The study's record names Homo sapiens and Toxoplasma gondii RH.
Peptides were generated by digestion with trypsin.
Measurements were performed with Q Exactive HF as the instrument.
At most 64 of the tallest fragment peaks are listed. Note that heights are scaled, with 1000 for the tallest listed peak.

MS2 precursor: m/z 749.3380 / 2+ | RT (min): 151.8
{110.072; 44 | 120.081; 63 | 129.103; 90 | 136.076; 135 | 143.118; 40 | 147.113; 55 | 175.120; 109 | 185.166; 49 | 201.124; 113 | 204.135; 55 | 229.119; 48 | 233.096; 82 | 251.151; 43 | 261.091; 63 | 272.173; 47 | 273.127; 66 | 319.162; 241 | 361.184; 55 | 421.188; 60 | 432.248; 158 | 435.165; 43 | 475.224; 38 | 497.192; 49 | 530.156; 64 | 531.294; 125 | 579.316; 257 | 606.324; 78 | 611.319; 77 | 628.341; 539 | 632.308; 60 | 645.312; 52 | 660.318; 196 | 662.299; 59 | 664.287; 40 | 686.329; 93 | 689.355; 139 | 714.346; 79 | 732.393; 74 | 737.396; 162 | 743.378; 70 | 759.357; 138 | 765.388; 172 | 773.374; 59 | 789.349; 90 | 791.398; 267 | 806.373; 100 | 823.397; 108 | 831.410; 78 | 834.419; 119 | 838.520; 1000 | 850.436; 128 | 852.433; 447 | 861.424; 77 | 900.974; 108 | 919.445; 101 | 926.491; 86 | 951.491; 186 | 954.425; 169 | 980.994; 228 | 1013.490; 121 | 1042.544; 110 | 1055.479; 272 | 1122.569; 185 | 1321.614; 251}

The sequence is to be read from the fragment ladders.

Neutral precursor mass: 1496.661 Da, from m/z 749.3380 at charge 2+.

y ladder (C-terminus first), start = water + proton (19.018):
y1 147.113: +128.095 = K
y2 204.135: +57.022 = G
y3 319.162: +115.027 = possibly D
y4 432.248: +113.086 = L/I
y5 579.316: +147.068 = F
y6 765.388: +186.072 = W
y7 852.433: +87.045 = S
y8 951.491: +99.058 = V
y10 1122.569: +171.078 = tentatively G + N, order unknown
Delta mass, final y ion to intact peptide (MH+): 375.10 = a gap (residues unknown)

Reading, N- to C-terminus: <375.10><171.078>VSWFL<115.027>GK (unresolved stretches are given as masses). L is written for L/I.

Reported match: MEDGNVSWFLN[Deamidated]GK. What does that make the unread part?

375.10 Da is MED, whose residues add up to 375.110.
171.078 Da is GN, whose residues add up to 171.064.
115.027 Da is N[Deamidated], whose residues add up to 115.027.
Whole peptide: calculated 1496.661 Da, measured 1496.661.

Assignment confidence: confident
Peaks accounted for:
- 120.081: immonium F
- 129.103: y1-H2O+
- 147.113: y1+
- 204.135: y2+
- 233.096: a2+
- 261.091: b2+
- 319.162: y3+
- 421.188: internal SWF
- 432.248: y4+
- 530.156: b5-NH3+
- 579.316: y5+
- 765.388: y6+
- 834.419: y7-H2O+
- 852.433: y7+
- 951.491: y8+
- 1122.569: y10+